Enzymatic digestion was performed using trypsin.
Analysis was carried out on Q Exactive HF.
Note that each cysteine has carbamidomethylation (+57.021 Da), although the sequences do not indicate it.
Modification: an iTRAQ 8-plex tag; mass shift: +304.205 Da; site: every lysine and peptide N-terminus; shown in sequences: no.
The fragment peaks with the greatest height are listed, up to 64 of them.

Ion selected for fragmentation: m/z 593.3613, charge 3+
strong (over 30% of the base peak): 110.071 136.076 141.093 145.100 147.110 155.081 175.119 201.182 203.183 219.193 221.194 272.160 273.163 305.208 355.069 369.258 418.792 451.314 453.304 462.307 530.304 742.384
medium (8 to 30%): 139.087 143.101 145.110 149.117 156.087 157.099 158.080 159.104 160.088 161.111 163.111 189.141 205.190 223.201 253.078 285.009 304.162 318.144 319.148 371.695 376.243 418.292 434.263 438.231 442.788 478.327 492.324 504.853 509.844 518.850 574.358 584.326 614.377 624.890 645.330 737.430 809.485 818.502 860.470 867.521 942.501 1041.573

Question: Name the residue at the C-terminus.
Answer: R, arginine.

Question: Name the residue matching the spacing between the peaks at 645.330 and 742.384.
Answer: Subtraction gives 97.054, which matches the residue mass of proline (P) (97.053).

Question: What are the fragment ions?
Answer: 175.119 (y1 +R); 530.304 (y5); 645.330 (y6 +N(deam)); 742.384 (y7 +P); 371.695 (y7^2+); 942.501 (y9 +SL); 1041.573 (y10 +V); 369.258 (b1^2+ +K); 418.792 (b2^2+ +V); 462.307 (b3^2+ +S); 518.850 (b4^2+ +L); 624.890 (b6^2+ +PN(deam)); 453.304 (b3-H2O^2+); 509.844 (b4-H2O^2+)

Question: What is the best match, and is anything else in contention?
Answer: KVSLPN(deam)GAQVR (confidence 99%)

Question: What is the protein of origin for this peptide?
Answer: Lamin-B receptor of TUDOR domain-containing protein (C7M84_001898, A0A3R7QHT8), residues 273 to 283.

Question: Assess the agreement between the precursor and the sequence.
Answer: By calculation the m/z is 593.3630, which means an error of -2.8 ppm.

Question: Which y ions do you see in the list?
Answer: y1, y5, y6, y7, y9 and y10.